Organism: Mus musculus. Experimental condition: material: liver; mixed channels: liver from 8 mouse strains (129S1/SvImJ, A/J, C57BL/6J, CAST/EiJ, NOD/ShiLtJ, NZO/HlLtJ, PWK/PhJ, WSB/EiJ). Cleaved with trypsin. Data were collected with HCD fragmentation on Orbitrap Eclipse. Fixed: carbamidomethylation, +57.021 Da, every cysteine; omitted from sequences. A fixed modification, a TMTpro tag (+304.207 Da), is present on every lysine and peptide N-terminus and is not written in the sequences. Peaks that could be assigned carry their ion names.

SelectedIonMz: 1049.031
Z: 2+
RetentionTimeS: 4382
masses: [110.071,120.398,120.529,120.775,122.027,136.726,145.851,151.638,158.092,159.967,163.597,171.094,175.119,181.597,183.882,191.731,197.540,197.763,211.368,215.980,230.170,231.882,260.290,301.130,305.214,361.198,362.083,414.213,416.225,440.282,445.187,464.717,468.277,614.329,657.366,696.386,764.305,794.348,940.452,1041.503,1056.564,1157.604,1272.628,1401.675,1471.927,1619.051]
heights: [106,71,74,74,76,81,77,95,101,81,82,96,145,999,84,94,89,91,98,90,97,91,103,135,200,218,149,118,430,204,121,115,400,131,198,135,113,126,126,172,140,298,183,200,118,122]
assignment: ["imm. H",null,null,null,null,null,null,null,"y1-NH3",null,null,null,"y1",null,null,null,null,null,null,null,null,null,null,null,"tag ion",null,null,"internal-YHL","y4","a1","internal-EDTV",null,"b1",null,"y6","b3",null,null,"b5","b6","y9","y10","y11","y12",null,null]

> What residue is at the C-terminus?
Arginine, written R.

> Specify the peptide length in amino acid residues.
Length: 15 residues.

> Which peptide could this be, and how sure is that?
YLDEDTVYHLQPSGR
Match probability: 99%

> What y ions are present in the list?
y1, y4, y6, y9, y10, y11 and y12.

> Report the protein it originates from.
S-adenosylmethionine synthase isoform type-1 (Mat1a, Q91X83), residues 236 to 250.